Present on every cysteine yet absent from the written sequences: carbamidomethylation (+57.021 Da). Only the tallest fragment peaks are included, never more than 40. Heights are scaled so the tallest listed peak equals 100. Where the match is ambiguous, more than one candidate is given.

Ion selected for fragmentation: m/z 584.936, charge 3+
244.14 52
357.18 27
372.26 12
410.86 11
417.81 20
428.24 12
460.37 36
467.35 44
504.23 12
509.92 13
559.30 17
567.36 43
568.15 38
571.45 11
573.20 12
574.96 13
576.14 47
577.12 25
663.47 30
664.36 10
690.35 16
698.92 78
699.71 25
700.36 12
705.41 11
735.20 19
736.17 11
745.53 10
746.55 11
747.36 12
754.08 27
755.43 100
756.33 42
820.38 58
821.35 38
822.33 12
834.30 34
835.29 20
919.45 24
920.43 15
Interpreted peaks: 244.14 is y2 +PK, 357.18 is y3 +L, 428.24 is y4 +A, 705.41 is y6 +NY, 820.38 is y7 +D, 410.86 is y7²⁺, 919.45 is y8 +V, 460.37 is y8²⁺, 509.92 is y9²⁺ +V, 754.08 is y13²⁺, 504.23 is b4, 735.20 is b6 +AC, 834.30 is b7 +V, 417.81 is b7²⁺, 467.35 is b8²⁺ +V, 663.47 is b11²⁺ +DNY, 698.92 is b12²⁺ +A, 755.43 is b13²⁺ +L, 736.17 is b6+i, 821.35 is y7+i, 835.29 is b7+i, 920.43 is y8+i
First choice: DMQEACVVDNYALPK, 99%
Modifications: only the fixed ones
Molecular formula: C74H117N19O26S2
Theoretical neutral mass: 1751.7859 Da
Intensity explained: 65%
Backbone bonds with an ion: 9 of 14
Protein match: 40S ribosomal protein S26 (CHLRE_16g682300v5, A0A2K3CV04)
Protein's organism: Chlamydomonas reinhardtii
Observed mass: 1751.786 Da
Residues the ladder does not order: D1-M2, Q3-E4, A5-C6, N10-Y11, P14-K15

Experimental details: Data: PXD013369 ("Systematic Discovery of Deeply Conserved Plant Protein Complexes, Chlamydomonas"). Species: Chlamydomonas reinhardtii. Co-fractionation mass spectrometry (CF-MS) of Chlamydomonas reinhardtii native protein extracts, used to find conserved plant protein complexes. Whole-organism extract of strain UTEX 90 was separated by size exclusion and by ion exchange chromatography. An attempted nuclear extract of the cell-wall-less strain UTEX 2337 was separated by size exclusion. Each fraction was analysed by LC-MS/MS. Experimental condition: run type: fraction series; strain: UTEX 2337 (cell wall-less); material: whole cells; extract: nuclear extract (CelLytic PN kit); method: size exclusion fractionation (BioSep-SEC-s4000), Orbitrap Fusion; fraction: 14. Enzymatic digestion was performed using trypsin. The fragment scans are low resolution (about ±0.5 m/z).